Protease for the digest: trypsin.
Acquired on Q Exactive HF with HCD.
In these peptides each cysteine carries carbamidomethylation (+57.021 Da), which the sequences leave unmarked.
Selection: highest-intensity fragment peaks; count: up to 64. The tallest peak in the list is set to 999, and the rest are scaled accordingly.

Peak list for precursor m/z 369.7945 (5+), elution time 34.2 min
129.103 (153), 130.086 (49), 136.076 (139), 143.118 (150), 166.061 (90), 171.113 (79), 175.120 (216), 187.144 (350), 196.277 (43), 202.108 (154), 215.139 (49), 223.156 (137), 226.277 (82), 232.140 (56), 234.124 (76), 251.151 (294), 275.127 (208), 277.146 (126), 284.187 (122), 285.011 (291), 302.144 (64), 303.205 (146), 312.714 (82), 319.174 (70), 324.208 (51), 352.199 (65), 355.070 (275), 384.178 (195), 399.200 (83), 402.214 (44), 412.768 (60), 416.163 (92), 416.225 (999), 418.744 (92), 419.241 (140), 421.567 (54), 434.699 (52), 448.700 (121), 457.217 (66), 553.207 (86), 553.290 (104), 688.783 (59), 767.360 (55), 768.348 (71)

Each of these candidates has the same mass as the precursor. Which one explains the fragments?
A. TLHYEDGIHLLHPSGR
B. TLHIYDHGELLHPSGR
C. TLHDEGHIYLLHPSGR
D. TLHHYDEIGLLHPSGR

Option D, TLHHYDEIGLLHPSGR. Matches (b and y ions) = 8 for A, 8 for B, 8 for C and 12 for D.

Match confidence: very high
Fragment ions:
- 136.076: immonium Y
- 143.118: int. IG-CO
- 171.113: int. IG
- 175.120: y_1+
- 187.144: a_2+
- 215.139: b_2+
- 223.156: int. LH-CO
- 232.140: y_2+
- 251.151: int. LH
- 275.127: int. HH
- 277.146: y_5++
- 302.144: y_3-NH3+
- 319.174: y_3+
- 324.208: a_3+
- 352.199: b_3+
- 384.178: b_6++
- 399.200: y_4-NH3+
- 416.225: y_4+
- 418.744: y_8++
- 448.700: b_7++
- 553.290: y_5+
- 767.360: b_6+